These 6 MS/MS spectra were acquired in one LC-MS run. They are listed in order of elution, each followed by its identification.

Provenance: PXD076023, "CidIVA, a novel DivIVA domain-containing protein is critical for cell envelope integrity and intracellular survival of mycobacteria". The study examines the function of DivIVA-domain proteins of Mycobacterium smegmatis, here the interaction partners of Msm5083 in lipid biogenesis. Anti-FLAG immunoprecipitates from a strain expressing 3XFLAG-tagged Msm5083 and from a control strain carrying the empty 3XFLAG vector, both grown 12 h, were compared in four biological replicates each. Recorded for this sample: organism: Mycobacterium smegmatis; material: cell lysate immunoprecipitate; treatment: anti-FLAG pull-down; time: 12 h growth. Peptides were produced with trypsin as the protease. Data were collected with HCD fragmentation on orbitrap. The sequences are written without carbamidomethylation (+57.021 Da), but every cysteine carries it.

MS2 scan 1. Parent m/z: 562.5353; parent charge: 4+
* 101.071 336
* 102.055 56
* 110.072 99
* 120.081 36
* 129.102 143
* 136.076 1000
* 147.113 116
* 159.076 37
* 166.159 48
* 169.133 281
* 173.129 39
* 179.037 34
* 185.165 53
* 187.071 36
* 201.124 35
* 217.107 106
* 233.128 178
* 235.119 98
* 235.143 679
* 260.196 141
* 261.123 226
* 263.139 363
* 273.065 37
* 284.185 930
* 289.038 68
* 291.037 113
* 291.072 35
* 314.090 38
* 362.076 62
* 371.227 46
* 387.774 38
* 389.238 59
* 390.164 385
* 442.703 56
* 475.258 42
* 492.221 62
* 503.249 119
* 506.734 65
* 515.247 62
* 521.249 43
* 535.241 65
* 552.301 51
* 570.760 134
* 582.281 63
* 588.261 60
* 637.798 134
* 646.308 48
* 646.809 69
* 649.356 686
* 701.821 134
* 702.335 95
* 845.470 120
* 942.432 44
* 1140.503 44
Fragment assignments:
- 101.071: immonium Q
- 102.055: immonium E
- 110.072: immonium H
- 129.102: y1-H2O
- 136.076: immonium Y
- 147.113: y1
- 159.076: int SA
- 233.128: int PY-CO
- 235.119: int HP
- 235.143: a2
- 260.196: y2
- 261.123: int PY
- 263.139: b2
- 371.227: y3-H2O
- 389.238: y3
- 390.164: int PYE
- 503.249: int PYEL
- 521.249: int PHSAQ
- 552.301: y4
- 637.798: b12^2
- 649.356: y5
- 701.821: b13^2
- 845.470: y7
Leading candidate: VYAGPEHPHSAQQPVPYELK (90%)

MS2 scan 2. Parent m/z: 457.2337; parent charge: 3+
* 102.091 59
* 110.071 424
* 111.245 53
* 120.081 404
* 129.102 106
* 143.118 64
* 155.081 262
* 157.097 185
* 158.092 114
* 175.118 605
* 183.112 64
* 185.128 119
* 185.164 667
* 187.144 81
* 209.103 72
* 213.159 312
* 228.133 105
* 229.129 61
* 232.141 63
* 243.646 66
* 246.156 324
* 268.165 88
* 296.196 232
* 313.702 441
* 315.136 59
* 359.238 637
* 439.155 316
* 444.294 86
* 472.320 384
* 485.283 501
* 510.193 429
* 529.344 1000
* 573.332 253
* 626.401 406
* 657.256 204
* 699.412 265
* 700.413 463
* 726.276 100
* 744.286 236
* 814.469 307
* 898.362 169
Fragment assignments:
- 110.071: immonium H
- 120.081: immonium F
- 155.081: int PG
- 158.092: y1-NH3
- 175.118: y1
- 185.128: int LA
- 209.103: int HA
- 229.129: y2-NH3
- 246.156: y2
- 268.165: int PGL
- 313.702: y6^2
- 359.238: y3
- 439.155: b4
- 472.320: y4
- 510.193: b5
- 529.344: y5
- 626.401: y6
- 657.256: b6
- 726.276: b7-H2O
- 744.286: b7
- 898.362: b9
Leading candidate: DGEHAFSPGLLAR (99%)

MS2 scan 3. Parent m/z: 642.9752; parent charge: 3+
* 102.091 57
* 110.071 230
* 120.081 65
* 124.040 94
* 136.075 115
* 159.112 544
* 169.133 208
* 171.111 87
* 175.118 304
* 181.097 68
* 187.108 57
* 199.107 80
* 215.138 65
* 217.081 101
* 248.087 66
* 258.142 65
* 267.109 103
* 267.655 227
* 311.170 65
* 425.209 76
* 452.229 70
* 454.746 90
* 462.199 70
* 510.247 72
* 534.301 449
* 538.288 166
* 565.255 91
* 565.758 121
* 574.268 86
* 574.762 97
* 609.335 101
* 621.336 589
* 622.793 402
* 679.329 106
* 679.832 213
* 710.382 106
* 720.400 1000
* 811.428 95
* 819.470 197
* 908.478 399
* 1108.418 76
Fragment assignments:
- 136.075: immonium Y
- 159.112: int VS-CO
- 171.111: int GL
- 175.118: y1
- 187.108: int VS
- 258.142: int SGL
- 267.655: y4^2
- 311.170: y5^2
- 462.199: b5
- 534.301: y4
- 621.336: y5
- 720.400: y6
- 819.470: y7
Leading candidate: GM[Oxidation]SGLEDSSDLVVSPYVR (90%)

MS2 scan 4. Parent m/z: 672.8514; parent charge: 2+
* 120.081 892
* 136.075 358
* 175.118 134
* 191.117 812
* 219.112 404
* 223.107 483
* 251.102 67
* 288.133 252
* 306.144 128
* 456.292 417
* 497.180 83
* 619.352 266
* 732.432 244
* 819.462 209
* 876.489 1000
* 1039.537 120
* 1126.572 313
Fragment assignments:
- 120.081: immonium F
- 136.075: immonium Y
- 175.118: y1
- 191.117: a2
- 219.112: b2
- 223.107: int SY-CO
- 251.102: int SY
- 288.133: b3-H2O
- 306.144: b3
- 456.292: y4
- 619.352: y5
- 732.432: y6
- 819.462: y7
- 876.489: y8
- 1039.537: y9
- 1126.572: y10
Leading candidate: AFSYGSLYPALR (99%)

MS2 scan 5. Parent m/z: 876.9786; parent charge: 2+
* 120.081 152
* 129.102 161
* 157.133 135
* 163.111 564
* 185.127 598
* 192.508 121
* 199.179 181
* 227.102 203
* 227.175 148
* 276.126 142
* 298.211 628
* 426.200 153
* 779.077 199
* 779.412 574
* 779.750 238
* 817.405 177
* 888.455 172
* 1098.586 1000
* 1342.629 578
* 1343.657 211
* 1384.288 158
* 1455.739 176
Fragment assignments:
- 157.133: a2
- 185.127: b2
- 199.179: int LI-CO
- 227.102: int EP
- 227.175: int LI
- 298.211: b3
- 817.405: y8
- 888.455: y9
- 1098.586: y11
- 1455.739: y14
Leading candidate: ALILDEPLAGLDAASQR (90%)

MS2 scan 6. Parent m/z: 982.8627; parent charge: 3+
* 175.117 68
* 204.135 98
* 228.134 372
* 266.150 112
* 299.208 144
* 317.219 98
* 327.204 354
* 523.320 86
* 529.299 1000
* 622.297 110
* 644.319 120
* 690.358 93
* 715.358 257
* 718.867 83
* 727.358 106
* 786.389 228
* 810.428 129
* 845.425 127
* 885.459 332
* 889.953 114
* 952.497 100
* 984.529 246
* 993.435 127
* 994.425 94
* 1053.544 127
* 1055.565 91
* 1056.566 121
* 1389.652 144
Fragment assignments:
- 204.135: y2
- 228.134: b3
- 299.208: y3-H2O
- 317.219: y3
- 327.204: b4
- 523.320: b6
- 529.299: y5
- 644.319: y6
- 715.358: y7
- 786.389: y8
- 810.428: b9
- 885.459: y9
- 952.497: b11
- 984.529: y10
- 1053.544: b12
- 1055.565: y11
Leading candidate: AGVVPVADTAATPSAAGVTAALAVVAADPDLGK (90%)